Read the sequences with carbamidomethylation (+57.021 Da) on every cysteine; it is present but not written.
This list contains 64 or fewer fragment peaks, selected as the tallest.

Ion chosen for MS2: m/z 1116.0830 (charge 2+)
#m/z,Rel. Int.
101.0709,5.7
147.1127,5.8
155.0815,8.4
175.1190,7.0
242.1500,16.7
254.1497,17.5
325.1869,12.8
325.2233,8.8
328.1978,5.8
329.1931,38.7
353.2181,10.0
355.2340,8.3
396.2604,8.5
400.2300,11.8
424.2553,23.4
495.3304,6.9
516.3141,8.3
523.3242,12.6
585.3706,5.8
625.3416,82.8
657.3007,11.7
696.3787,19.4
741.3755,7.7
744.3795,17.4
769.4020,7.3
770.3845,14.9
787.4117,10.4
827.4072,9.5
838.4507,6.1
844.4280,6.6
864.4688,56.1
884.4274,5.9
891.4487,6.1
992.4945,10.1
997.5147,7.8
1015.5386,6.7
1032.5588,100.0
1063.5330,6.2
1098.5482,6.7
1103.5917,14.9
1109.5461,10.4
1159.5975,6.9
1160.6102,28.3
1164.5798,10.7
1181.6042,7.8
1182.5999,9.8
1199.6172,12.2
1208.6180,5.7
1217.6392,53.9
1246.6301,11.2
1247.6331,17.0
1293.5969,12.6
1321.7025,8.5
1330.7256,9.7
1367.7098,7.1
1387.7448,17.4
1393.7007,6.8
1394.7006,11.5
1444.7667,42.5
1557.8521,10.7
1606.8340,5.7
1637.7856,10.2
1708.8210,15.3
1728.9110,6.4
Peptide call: GLGGAFGNLGGLGGAPAPAAPQAPGR
Assignment confidence: 99%
Other possibilities: none
Molecular formula: C98H155N31O29
Precursor error: -4.1 ppm
Backbone bonds with an ion: 15 of 25
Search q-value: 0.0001
Measured neutral mass: 2230.151 Da
Fragment ions: {"y11": 1032.56, "y6": 625.34, "y9": 864.47, "y14": 1217.64, "y17": 1444.77, "y3": 329.19, "y13": 1160.61, "y7": 696.38, "y16": 1387.74, "y12": 1103.59, "b9-NH3": 770.38, "b15": 1199.62, "y4": 400.23, "b8-NH3": 657.30, "y18": 1557.85, "b9": 787.41, "b15-NH3": 1182.60, "y15": 1330.73, "b10-NH3": 827.41, "internal PG": 155.08, "b15-H2O": 1181.60, "b12-NH3": 997.51, "b9-H2O": 769.40, "b17": 1367.71, "y1": 175.12, "y11-NH3": 1015.54, "b10": 844.43, "y20": 1728.91, "b11-NH3": 884.43, "imm Q": 101.07, "b20": 1606.83}

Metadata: Protein digestion was performed with trypsin. Peptides were fragmented with HCD and the spectra were recorded on Orbitrap Exploris 480.